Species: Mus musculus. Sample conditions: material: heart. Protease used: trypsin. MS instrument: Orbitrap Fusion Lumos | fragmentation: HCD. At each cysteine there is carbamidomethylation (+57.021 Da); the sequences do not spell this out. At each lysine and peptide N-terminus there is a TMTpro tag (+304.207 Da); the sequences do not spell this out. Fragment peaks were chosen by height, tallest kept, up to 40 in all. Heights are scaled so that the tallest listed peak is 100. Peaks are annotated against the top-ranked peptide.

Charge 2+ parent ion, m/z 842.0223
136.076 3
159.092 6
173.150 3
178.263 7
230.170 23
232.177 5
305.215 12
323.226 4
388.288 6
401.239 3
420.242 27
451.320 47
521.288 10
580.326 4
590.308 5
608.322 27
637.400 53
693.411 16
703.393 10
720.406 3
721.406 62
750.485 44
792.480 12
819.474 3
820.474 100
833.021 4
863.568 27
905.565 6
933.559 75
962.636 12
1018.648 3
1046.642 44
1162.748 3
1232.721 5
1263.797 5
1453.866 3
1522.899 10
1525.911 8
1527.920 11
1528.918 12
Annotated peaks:
imm W	159.092
intact tag	305.215
int TSLV	401.239
b1	420.242
y1	451.320
b2	521.288
a3	580.326
b3-H2O	590.308
b3	608.322
y2	637.400
a4	693.411
b4-H2O	703.393
b4	721.406
y3	750.485
a5	792.480
b5	820.474
precursor-H2O 2+	833.021
y4	863.568
a6	905.565
b6	933.559
y5	962.636
a7	1018.648
b7	1046.642
y7	1162.748
b8	1232.721
y8	1263.797
Putative IDs: {"DTSLVILWK": "firm"}
Monoisotopic mass: 1682.0264 Da; Error: +2.2 ppm; Intensity explained: 86%; Bond coverage: 8 of 8; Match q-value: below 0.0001; Taxon: Mus musculus; Neutral mass: 1682.030 Da